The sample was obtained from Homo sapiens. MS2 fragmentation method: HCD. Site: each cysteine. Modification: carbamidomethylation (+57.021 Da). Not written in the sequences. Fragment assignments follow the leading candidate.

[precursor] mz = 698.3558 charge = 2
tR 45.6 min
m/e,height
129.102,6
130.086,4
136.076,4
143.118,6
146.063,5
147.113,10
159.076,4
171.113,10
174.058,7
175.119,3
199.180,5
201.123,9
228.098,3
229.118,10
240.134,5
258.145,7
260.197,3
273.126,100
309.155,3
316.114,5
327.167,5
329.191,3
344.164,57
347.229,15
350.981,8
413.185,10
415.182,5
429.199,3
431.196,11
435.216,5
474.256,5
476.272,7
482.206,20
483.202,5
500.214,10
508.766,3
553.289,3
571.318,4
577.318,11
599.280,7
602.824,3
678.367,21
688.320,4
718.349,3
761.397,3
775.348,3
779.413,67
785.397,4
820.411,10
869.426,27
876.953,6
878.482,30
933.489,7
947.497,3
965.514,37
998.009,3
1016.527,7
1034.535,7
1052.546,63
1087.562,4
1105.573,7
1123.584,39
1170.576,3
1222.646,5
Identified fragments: y1 at 147.11 | y2 at 260.20 | y3 at 347.23 | y4 at 476.27 | y5 at 577.32 | y6 at 678.37 | y7 at 779.41 | y8 at 878.48 | y9 at 965.51 | y10 at 1052.55 | y11 at 1123.58 | y12 at 1222.65 | b1 at 174.06 | b2 at 273.13 | b3 at 344.16 | b4 at 431.20 | b7 at 718.35 | y1-H2O at 129.10 | y1-NH3 at 130.09 | y7-H2O at 761.40 | y9-H2O at 947.50 | y9-H2O²⁺ at 474.26 | y10-H2O at 1034.54 | y11-H2O at 1105.57 | y11-H2O²⁺ at 553.29 | y12-H2O²⁺ at 602.82 | b4-H2O at 413.19 | b5-H2O at 500.21 | b6-H2O at 599.28 | a1 at 146.06 | int. VA-CO at 143.12 | int. AS at 159.08 | int. VA at 171.11 | int. VT at 201.12 | int. VAS-H2O at 240.13 | int. VAS at 258.15
Sequence: [Acetyl]-MVASSVTTTESIK (0.99)
Modifications: acetylation on the N-terminus
Molecular formula: C58H102N14O23S
Error: +0.5 ppm
Cleavages seen: 12 of 12
Protein: Protein ENTREP3 (ENTREP3, P81408)
Location: 53-65
Organism: Homo sapiens
Neutral mass: 1394.697 Da
Order not shown by the fragments: none